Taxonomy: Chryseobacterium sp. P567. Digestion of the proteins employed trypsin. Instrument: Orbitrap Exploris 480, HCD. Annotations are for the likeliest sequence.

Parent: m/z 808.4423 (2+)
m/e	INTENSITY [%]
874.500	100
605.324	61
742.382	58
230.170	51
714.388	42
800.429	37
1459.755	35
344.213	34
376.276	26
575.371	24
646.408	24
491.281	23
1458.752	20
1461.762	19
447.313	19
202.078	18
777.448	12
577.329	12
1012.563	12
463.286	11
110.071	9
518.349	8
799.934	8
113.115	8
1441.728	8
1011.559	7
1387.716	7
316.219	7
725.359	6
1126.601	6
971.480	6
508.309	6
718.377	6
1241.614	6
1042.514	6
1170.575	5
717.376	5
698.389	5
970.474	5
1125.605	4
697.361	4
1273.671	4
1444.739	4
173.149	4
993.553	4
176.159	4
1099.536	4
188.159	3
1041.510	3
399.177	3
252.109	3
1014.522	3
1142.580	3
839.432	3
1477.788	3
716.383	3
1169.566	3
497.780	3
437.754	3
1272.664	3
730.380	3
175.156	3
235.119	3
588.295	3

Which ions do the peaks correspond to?
y(1) = 376.28 | y(2) = 447.31 | y(3) = 518.35 | y(4) = 575.37 | y(5) = 646.41 | y(6) = 777.45 | y(7) = 874.50 | y(7)++ = 437.75 | y(8) = 1011.56 | y(9) = 1125.61 | y(10) = 1272.66 | b(1) = 344.21 | b(2) = 491.28 | b(3) = 605.32 | b(4) = 742.38 | b(5) = 839.43 | b(6) = 970.47 | b(7) = 1041.51 | b(9) = 1169.57 | b(3)-NH3 = 588.30 | b(4)-NH3 = 725.36 | a(1) = 316.22 | a(2) = 463.29 | a(3) = 577.33 | a(4) = 714.39 | prec-NH3++ = 799.93 | int. HP = 235.12 | int. NH = 252.11 | int. FNH = 399.18 | imm H = 110.07 | intact tag = 230.17 | y(10) 13C = 1273.67

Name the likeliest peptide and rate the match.
[TMT6plex]-NFNHPMAGAAK[TMT6plex] (confidence 0.99)